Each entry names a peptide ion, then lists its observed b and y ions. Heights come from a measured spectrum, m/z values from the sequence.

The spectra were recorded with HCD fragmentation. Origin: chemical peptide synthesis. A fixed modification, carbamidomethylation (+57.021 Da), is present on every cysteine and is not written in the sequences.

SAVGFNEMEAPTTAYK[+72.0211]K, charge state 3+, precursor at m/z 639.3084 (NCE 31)
m/z: 1340.640 | y: 9 | id: y11
m/z: 1211.598 | y: 8 | id: y10
m/z: 1080.557 | y: 146 | id: y9
m/z: 1036.440 | y: 9 | id: b10
m/z: 965.403 | y: 89 | id: b9
m/z: 951.515 | y: 194 | id: y8
m/z: 880.477 | y: 1000 | id: y7
m/z: 836.361 | y: 69 | id: b8
m/z: 783.425 | y: 393 | id: y6
m/z: 705.320 | y: 303 | id: b7
m/z: 682.377 | y: 478 | id: y5
m/z: 581.329 | y: 265 | id: y4
m/z: 576.278 | y: 53 | id: b6
m/z: 510.292 | y: 347 | id: y3
m/z: 462.235 | y: 135 | id: b5
m/z: 440.742 | y: 733 | id: y7++
m/z: 347.229 | y: 313 | id: y2
m/z: 341.692 | y: 49 | id: y5++
m/z: 315.166 | y: 164 | id: b4
m/z: 291.168 | y: 28 | id: y4++
m/z: 258.145 | y: 214 | id: b3
m/z: 159.076 | y: 614 | id: b2
m/z: 147.113 | y: 510 | id: y1

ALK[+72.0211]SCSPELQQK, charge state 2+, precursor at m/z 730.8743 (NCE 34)
m/z: 1276.620 | y: 22 | id: y10
m/z: 829.441 | y: 562 | id: y7
m/z: 742.409 | y: 1000 | id: y6
m/z: 645.357 | y: 83 | id: y5
m/z: 516.314 | y: 397 | id: y4
m/z: 472.277 | y: 87 | id: b4
m/z: 403.230 | y: 255 | id: y3
m/z: 385.245 | y: 788 | id: b3
m/z: 275.171 | y: 392 | id: y2
m/z: 185.128 | y: 237 | id: b2
m/z: 147.113 | y: 206 | id: y1

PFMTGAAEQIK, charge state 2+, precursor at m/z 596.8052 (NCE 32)
m/z: 1095.550 | y: 252 | id: y10
m/z: 1046.498 | y: 41 | id: b10
m/z: 948.482 | y: 543 | id: y9
m/z: 933.413 | y: 38 | id: b9
m/z: 817.441 | y: 562 | id: y8
m/z: 805.355 | y: 15 | id: b8
m/z: 716.394 | y: 354 | id: y7
m/z: 676.312 | y: 39 | id: b7
m/z: 659.372 | y: 113 | id: y6
m/z: 605.275 | y: 42 | id: b6
m/z: 588.335 | y: 119 | id: y5
m/z: 548.279 | y: 57 | id: y10++
m/z: 534.238 | y: 55 | id: b5
m/z: 517.298 | y: 122 | id: y4
m/z: 477.217 | y: 36 | id: b4
m/z: 409.224 | y: 27 | id: y8++
m/z: 388.255 | y: 97 | id: y3
m/z: 376.169 | y: 178 | id: b3
m/z: 260.197 | y: 104 | id: y2
m/z: 245.128 | y: 1000 | id: b2
m/z: 147.113 | y: 220 | id: y1

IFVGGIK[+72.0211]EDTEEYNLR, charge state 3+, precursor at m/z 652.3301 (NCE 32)
m/z: 1595.755 | y: 5 | id: y13
m/z: 1538.733 | y: 3 | id: y12
m/z: 1481.712 | y: 7 | id: y11
m/z: 1368.628 | y: 70 | id: y10
m/z: 1261.631 | y: 6 | id: b11
m/z: 1168.512 | y: 308 | id: y9
m/z: 1132.589 | y: 14 | id: b10
m/z: 1039.469 | y: 348 | id: y8
m/z: 1031.541 | y: 47 | id: b9
m/z: 924.442 | y: 325 | id: y7
m/z: 916.514 | y: 31 | id: b8
m/z: 847.915 | y: 5 | id: y14++
m/z: 834.394 | y: 9 | id: b14++
m/z: 823.394 | y: 536 | id: y6
m/z: 798.381 | y: 5 | id: y13++
m/z: 787.471 | y: 75 | id: b7
m/z: 777.372 | y: 3 | id: b13++
m/z: 769.870 | y: 2 | id: y12++
m/z: 741.360 | y: 4 | id: y11++
m/z: 695.840 | y: 9 | id: b12++
m/z: 694.352 | y: 782 | id: y5
m/z: 684.818 | y: 74 | id: y10++
m/z: 587.355 | y: 166 | id: b6
m/z: 584.759 | y: 2 | id: y9++
m/z: 566.798 | y: 2 | id: b10++
m/z: 565.309 | y: 659 | id: y4
m/z: 520.238 | y: 11 | id: y8++
m/z: 474.271 | y: 273 | id: b5
m/z: 462.725 | y: 8 | id: y7++
m/z: 458.761 | y: 6 | id: b8++
m/z: 417.250 | y: 43 | id: b4
m/z: 412.201 | y: 15 | id: y6++
m/z: 402.246 | y: 348 | id: y3
m/z: 394.239 | y: 45 | id: b7++
m/z: 360.228 | y: 97 | id: b3
m/z: 347.680 | y: 4 | id: y5++
m/z: 288.203 | y: 199 | id: y2
m/z: 283.158 | y: 51 | id: y4++
m/z: 261.160 | y: 1000 | id: b2
m/z: 201.627 | y: 2 | id: y3++
m/z: 175.119 | y: 348 | id: y1
m/z: 144.605 | y: 1 | id: y2++